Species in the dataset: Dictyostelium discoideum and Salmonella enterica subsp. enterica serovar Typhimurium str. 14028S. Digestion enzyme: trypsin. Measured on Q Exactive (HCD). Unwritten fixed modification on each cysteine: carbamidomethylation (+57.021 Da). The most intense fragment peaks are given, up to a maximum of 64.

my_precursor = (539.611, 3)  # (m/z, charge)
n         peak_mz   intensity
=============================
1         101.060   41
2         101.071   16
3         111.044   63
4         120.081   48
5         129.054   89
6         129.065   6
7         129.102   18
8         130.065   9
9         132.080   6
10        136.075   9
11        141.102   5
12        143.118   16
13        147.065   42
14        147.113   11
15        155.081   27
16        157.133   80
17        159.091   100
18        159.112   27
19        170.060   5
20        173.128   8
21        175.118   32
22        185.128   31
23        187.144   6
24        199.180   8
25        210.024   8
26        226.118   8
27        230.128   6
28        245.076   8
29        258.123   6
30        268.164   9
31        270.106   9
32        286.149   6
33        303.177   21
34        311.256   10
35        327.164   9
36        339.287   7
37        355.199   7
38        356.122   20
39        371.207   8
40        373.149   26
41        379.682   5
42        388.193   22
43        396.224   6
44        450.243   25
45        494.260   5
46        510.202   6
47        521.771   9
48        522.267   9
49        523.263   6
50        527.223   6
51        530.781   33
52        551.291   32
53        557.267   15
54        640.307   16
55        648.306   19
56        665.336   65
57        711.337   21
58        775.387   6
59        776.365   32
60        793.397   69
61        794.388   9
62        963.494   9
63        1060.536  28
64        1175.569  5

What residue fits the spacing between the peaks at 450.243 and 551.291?
A difference of 101.048 is observed; it matches threonine (T), residue mass 101.048.

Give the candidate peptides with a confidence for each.
ALWADPGIQNTFQR
Confidence: 99%
Lower-ranked matches: none

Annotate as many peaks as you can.
175.118 y1 | 303.177 y2 | 450.243 y3 | 551.291 y4 | 665.336 y5 | 793.397 y6 | 963.494 y8 | 1060.536 y9 | 530.781 y9^2 | 1175.569 y10 | 185.128 b2 | 371.207 b3 | 557.267 b5 | 711.337 b7 | 286.149 y2-NH3 | 648.306 y5-NH3 | 775.387 y6-H2O | 776.365 y6-NH3 | 388.193 y6-H2O^2 | 521.771 y9-H2O^2 | 522.267 y9-NH3^2 | 157.133 a2 | 155.081 int PG | 230.128 int WA-CO | 258.123 int WA | 268.164 int PGI | 270.106 int DPG | 373.149 int WAD | 396.224 int PGIQ | 101.071 Imm-Q | 120.081 Imm-F | 159.091 Imm-W

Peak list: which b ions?
b2, b3, b5 and b7.

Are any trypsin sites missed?
None were missed.

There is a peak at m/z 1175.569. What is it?
m/z 1175.569 is assigned as y10, that is, the last 10 residues (DPGIQNTFQR), charge 1+.